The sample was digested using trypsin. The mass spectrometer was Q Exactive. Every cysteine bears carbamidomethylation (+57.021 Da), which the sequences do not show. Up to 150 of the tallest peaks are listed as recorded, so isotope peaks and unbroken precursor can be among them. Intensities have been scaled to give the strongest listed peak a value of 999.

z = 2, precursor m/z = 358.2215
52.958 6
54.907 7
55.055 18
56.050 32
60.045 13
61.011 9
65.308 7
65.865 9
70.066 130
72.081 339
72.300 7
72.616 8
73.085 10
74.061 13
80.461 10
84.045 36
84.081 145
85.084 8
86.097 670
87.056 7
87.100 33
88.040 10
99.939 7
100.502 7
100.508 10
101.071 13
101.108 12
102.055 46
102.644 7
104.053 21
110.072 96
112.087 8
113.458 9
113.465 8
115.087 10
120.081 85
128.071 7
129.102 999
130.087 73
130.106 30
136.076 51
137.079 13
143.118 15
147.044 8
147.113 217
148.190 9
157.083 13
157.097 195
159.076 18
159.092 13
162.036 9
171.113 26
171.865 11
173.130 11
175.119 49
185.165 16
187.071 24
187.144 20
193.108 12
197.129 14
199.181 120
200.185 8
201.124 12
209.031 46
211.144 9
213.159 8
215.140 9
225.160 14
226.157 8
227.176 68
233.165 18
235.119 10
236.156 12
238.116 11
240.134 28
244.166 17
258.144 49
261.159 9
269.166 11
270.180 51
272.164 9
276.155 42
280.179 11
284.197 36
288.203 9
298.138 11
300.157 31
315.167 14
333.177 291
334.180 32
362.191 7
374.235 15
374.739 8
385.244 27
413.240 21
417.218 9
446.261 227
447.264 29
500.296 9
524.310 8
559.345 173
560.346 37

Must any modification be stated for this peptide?
No, there is none to report.

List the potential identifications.
GVLLGEK 98%

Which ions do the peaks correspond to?
147.113 = y1, 276.155 = y2, 333.177 = y3, 446.261 = y4, 559.345 = y5, 280.179 = y5²⁺, 157.097 = b2, 270.180 = b3, 130.087 = y1-NH3, 258.144 = y2-H2O, 315.167 = y3-H2O, 129.102 = a2, 143.118 = int. LG-CO, 159.076 = int. GE-CO, 171.113 = int. LG, 185.165 = int. VL-CO, 187.071 = int. GE, 199.181 = int. LL-CO, 213.159 = int. VL, 227.176 = int. LL, 284.197 = int. LLG, 300.157 = int. LGE, 413.240 = int. LLGE, 72.081 = imm V, 84.045 = imm E-H2O, 84.081 = imm K-NH3, 86.097 = imm L/I, 101.108 = imm K, 102.055 = imm E, 73.085 = imm V+i, 85.084 = imm K-NH3+i, 87.100 = imm L/I+i, 130.106 = a2+i, 200.185 = int. LL-CO+i, 334.180 = y3+i, 447.264 = y4+i, 560.346 = y5+i